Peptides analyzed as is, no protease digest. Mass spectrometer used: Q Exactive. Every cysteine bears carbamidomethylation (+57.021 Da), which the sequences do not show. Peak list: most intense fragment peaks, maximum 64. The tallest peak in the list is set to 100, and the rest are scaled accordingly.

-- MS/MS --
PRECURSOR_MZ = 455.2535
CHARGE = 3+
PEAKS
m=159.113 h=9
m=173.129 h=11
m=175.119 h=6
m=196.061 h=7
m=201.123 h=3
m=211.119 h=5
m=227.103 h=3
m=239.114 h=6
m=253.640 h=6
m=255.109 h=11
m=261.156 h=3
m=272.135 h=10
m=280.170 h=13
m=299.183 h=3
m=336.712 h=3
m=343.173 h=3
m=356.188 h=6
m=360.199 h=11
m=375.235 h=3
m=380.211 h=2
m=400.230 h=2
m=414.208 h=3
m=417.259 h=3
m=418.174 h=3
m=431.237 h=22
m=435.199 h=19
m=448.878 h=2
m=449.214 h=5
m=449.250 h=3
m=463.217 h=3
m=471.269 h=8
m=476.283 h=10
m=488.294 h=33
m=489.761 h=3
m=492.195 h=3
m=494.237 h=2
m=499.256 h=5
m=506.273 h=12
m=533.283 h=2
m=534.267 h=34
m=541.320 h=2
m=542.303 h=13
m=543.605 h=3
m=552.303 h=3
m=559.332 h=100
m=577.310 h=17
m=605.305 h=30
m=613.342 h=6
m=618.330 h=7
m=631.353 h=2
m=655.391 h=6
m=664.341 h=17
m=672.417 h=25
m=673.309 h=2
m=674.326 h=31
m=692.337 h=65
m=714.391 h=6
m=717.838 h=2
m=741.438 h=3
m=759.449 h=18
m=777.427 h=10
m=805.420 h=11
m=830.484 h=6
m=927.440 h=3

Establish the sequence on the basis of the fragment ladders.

The precursor at m/z 455.2535 with charge 3+ has a neutral mass of 1362.739 Da.

The y ions, taken from the C-terminus, build up from water plus a proton (19.018):
y2 261.156: +242.138 = a gap that could be E + L/I, or K + N
y3 417.259: +156.103 = R
y4 488.294: +71.035 = A
y5 559.332: +71.038 = A
y6 672.417: +113.085 = L/I
y7 759.449: +87.032 = S
y8 830.484: +71.035 = A
From: last y ion; to: whole peptide (MH+); difference: 533.26 = residues left unassigned

b series | from N-terminus | start H+ (1.007):
b2 272.135: +271.128 = a gap that could be D + R
b3 435.199: +163.064 = Y
b4 534.267: +99.068 = V
b5 605.305: +71.038 = A
b6 692.337: +87.032 = S
b7 805.420: +113.083 = L/I

Sequence with mass gaps: [gap 271.128]YVASLAAR[gap 242.138]. Read L as L or I.

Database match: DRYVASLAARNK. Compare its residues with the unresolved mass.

The gap of 271.128 is DR, calculated 271.128.
The gap of 242.138 is NK, calculated 242.138.
Its calculated mass is 1362.737 Da, and the precursor gives 1362.739.

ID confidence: high, 99%
Marked peaks:
  261.156 y(2)
  417.259 y(3)
  488.294 y(4)
  559.332 y(5)
  280.170 y(5)^2
  672.417 y(6)
  336.712 y(6)^2
  759.449 y(7)
  830.484 y(8)
  272.135 b(2)
  435.199 b(3)
  534.267 b(4)
  605.305 b(5)
  692.337 b(6)
  805.420 b(7)
  552.303 b(10)^2
  400.230 y(3)-17
  471.269 y(4)-17
  542.303 y(5)-17
  655.391 y(6)-17
  741.438 y(7)-18
  255.109 b(2)-17
  418.174 b(3)-17
  674.326 b(6)-18
  506.273 a(4)
  577.310 a(5)
  664.341 a(6)
  777.427 a(7)
  449.250 prec-18^3
  173.129 internal SL-28
  201.123 internal SL
  299.183 internal AAR